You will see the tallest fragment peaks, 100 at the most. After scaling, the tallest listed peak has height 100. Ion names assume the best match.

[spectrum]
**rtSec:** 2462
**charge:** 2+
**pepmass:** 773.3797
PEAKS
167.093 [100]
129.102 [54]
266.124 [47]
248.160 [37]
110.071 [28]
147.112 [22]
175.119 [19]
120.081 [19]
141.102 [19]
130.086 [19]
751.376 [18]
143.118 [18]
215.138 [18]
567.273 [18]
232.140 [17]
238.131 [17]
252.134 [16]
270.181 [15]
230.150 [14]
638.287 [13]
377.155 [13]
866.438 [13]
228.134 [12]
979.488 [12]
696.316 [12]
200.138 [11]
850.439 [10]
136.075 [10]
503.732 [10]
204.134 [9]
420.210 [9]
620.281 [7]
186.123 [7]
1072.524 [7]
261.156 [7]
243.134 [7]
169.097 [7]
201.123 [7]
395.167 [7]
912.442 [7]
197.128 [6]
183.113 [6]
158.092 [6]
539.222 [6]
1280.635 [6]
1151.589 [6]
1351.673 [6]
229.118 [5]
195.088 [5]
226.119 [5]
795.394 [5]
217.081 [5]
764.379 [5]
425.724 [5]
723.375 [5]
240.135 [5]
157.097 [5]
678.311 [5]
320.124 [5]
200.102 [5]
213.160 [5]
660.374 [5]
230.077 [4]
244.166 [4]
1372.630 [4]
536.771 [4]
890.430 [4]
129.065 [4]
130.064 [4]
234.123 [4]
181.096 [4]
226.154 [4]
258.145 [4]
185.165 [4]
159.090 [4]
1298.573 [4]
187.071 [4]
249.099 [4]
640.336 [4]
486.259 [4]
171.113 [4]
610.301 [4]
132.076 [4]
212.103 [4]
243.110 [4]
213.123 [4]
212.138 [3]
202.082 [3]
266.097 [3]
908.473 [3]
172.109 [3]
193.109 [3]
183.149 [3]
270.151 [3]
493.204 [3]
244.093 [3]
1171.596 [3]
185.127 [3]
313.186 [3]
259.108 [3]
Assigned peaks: 110.071 immonium H, 120.081 immonium F, 129.102 y1-H2O, 130.086 y1-NH3, 147.112 y1, 167.093 a1, 185.165 internal-VL-CO, 187.071 internal-EG, 195.088 b1, 201.123 internal-VE-CO, 213.160 internal-VL, 217.081 internal-DT, 229.118 internal-VE, 230.150 y2-H2O, 238.131 a2, 248.160 y2, 266.124 b2, 320.124 internal-FGD, 377.155 b3-H2O, 395.167 b3, 420.210 y4, 425.724 b8(2+), 539.222 b5, 567.273 y5, 620.281 b6-H2O, 638.287 b6, 678.311 y6-H2O, 696.316 y6, 723.375 a7, 751.376 b7, 764.379 precursor-H2O(2+), 795.394 y7, 850.439 b8, 908.473 y8, 979.488 b9, 1151.589 y11, 1280.635 y12, 1351.673 y13
Peptide call: [+57.0215]-HAEGSVLVEFGDTK (confidence 55%) or H[+57.0215]AEGSVLVEFGDTK (confidence 35%)
Protein: Ribonuclease PH (rph, P66680)
Organism: Escherichia coli

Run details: Sample species: Escherichia coli. Protease: trypsin. Fragmentation: HCD; instrument: Q Exactive.